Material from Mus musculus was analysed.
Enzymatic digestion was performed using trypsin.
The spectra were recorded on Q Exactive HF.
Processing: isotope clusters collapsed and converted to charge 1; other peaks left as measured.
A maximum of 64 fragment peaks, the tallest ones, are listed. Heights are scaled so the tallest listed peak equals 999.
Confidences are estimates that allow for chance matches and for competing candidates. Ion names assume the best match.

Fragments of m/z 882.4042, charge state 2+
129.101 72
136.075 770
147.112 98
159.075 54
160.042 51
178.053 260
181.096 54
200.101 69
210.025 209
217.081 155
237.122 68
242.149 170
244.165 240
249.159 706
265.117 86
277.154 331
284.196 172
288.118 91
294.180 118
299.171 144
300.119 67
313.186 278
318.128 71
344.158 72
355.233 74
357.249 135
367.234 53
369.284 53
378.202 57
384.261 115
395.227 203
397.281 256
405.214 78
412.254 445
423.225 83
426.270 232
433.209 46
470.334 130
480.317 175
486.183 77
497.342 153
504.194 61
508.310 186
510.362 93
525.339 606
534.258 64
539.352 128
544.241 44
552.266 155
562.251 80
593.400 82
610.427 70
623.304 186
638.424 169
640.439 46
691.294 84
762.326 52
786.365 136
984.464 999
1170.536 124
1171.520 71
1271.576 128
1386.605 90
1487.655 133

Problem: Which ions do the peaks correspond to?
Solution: y1-H2O at 129.101 | imm Y at 136.075 | y1 at 147.112 | TG internal at 159.075 | TD internal at 217.081 | YT-CO internal at 237.122 | a2 at 249.159 | YT internal at 265.117 | b2 at 277.154 | TGE internal at 288.118 | y2 at 294.180 | TDT-H2O internal at 300.119 | TDT internal at 318.128 | b3 at 378.202 | y3-H2O at 405.214 | y3 at 423.225 | PTYA internal at 433.209 | y4-H2O at 534.258 | y4 at 552.266 | PTYAE internal at 562.251 | y5 at 623.304 | PTYAEE internal at 691.294 | b7-H2O at 762.326 | y6 at 786.365 | y8 at 984.464 | y10 at 1170.536 | y11 at 1271.576 | y12 at 1386.605 | y13 at 1487.655

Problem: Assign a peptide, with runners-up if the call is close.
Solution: IYTDTGEPTYAEEFK [high, 99%]

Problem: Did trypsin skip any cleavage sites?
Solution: The peptide contains none.

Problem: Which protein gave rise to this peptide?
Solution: Immunoglobulin heavy variable 9-1 (Ighv9-1, A0A0B4J1P3), residues 70 to 84.